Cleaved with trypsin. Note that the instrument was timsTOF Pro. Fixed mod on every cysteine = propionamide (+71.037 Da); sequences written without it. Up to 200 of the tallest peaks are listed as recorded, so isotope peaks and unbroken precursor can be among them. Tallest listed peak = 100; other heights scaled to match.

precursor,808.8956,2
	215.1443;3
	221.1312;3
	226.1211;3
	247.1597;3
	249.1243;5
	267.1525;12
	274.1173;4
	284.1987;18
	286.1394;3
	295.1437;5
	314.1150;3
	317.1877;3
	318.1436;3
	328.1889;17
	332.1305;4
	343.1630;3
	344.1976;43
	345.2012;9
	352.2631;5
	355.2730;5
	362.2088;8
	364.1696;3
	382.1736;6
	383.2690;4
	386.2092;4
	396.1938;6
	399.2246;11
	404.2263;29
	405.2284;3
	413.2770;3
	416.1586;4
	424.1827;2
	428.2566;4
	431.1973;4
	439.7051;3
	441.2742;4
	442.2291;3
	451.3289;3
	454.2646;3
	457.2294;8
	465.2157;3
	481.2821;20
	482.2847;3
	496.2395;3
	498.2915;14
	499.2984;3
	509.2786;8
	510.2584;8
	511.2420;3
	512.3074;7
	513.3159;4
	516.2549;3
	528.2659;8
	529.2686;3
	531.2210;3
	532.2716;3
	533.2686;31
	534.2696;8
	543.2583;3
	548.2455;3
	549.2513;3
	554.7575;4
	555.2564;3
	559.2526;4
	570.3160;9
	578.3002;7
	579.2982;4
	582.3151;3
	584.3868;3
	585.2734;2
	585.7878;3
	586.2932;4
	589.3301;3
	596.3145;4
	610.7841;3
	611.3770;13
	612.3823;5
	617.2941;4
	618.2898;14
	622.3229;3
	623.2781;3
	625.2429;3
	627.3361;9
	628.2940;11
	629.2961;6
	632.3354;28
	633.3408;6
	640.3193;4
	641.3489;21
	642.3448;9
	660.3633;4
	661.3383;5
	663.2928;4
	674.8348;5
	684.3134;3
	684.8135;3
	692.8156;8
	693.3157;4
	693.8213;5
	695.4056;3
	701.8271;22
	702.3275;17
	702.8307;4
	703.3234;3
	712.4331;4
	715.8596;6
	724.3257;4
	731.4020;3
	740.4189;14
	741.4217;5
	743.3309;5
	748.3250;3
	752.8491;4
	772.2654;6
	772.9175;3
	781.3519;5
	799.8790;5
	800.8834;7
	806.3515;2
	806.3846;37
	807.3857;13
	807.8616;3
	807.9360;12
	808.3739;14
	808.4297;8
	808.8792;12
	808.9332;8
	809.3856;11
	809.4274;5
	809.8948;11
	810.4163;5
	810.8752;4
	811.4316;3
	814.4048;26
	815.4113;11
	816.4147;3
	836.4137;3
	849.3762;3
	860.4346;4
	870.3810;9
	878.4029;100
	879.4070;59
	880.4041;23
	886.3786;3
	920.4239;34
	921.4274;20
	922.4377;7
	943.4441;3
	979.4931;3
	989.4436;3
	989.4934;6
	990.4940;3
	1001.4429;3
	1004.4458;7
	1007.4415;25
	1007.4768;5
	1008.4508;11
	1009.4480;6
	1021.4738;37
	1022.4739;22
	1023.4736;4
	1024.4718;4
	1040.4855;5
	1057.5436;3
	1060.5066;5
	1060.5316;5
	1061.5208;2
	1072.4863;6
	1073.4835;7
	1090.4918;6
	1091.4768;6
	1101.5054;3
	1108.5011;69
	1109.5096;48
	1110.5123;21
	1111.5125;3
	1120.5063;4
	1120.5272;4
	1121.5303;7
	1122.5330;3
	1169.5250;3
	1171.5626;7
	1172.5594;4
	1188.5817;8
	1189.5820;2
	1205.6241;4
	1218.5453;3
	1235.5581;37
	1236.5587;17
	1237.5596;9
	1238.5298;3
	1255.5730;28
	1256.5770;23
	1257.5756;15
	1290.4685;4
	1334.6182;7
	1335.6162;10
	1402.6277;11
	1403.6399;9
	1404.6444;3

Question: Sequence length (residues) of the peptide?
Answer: 14 residues long.

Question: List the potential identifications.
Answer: ITFFSTNCVEGTAR
Match confidence: 99%
Competing matches: -

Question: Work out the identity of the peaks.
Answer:
internal TF-CO 221.1312
internal TF 249.1243
internal VEG 286.1394
internal FF 295.1437
b3-H2O 344.1976
b3-H2O iso1 345.2012
b3 362.2088
y4-H2O 386.2092
internal TFF 396.1938
y4 404.2263
y4 iso1 405.2284
a4 481.2821
a4 iso1 482.2847
b4 509.2786
y9^2 511.2420
y5 533.2686
y5 iso1 534.2696
y10^2 554.7575
y10^2 iso1 555.2564
b5-H2O 578.3002
b5-H2O iso1 579.2982
b5 596.3145
y11^2 628.2940
y6 632.3354
y6 iso1 633.3408
y12-H2O^2 692.8156
y12-H2O^2 iso1 693.3157
y12-H2O^2 iso2 693.8213
y12^2 701.8271
y12^2 iso1 702.3275
y12^2 iso2 702.8307
prec-H2O^2 799.8790
y7 806.3846
y7 iso1 807.3857
y8 920.4239
y8 iso1 921.4274
y8 iso2 922.4377
y9-NH3 1004.4458
y9 1021.4738
y9 iso1 1022.4739
y9 iso2 1023.4736
y9 iso3 1024.4718
y10-H2O 1090.4918
y10-NH3 1091.4768
y10 1108.5011
y10 iso1 1109.5096
y10 iso2 1110.5123
y10 iso3 1111.5125
y11 1255.5730
y11 iso1 1256.5770
y11 iso2 1257.5756
y12 1402.6277
y12 iso1 1403.6399
y12 iso2 1404.6444